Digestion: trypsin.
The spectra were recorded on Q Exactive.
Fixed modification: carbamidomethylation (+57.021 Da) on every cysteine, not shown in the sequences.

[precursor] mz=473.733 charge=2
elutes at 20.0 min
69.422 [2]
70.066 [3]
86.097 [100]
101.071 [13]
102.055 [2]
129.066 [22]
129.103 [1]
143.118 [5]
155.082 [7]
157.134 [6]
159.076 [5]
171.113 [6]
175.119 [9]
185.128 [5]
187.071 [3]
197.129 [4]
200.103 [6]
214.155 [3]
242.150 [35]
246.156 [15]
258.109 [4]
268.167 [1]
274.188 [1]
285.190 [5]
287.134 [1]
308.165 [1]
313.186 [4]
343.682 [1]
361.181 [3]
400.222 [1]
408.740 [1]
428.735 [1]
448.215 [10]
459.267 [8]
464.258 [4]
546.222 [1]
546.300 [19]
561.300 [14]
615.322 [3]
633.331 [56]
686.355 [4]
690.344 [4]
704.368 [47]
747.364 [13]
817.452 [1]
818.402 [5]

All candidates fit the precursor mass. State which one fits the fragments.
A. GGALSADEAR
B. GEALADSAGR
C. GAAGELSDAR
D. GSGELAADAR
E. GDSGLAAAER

Candidate C.

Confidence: very high, 99%
Annotated peaks:
* 86.097 = imm(L/I)
* 101.071 = a2
* 102.055 = imm(E)
* 129.066 = b2
* 159.076 = internal-GE-CO
* 175.119 = y1
* 187.071 = internal-GE
* 200.103 = b3
* 246.156 = y2
* 258.109 = internal-AGE
* 361.181 = y3
* 448.215 = y4
* 561.300 = y5
* 690.344 = y6
* 747.364 = y7
* 818.402 = y8
Further peaks fit a co-eluting peptide: AGLASSGQVR, 2+, precursor 473.26. Ions: b3 242.150, y2 274.188, b4 313.186, b5 400.222, y4 459.267, y5 546.300, y6 633.331, y7 704.368, y8 817.452